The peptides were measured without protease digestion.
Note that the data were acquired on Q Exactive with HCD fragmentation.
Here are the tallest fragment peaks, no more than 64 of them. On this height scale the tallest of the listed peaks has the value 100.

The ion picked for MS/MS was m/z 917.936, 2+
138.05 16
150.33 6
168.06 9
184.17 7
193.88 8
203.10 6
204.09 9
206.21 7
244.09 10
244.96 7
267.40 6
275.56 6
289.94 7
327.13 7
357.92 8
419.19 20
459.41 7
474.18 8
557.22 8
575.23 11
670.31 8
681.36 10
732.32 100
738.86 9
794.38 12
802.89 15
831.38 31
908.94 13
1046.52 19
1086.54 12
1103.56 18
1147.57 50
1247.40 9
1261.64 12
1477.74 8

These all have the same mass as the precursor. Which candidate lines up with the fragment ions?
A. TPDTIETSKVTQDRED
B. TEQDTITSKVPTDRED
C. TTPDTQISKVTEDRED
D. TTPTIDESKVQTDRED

Chosen: B (TEQDTITSKVPTDRED). How many b and y ions match? 1 for A, 11 for B, 2 for C and 2 for D.

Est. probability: 99%
Assigned peaks: a2 203.10, internal QD 244.09, y3 419.19, b4 474.18, b5-H2O 557.22, b5 575.23, b6-H2O 670.31, y12++ 681.36, y6 732.32, y13++ 738.86, y14-NH3++ 794.38, y14++ 802.89, y7 831.38, precursor-H2O++ 908.94, y9 1046.52, b10-NH3 1086.54, b10 1103.56, y10 1147.57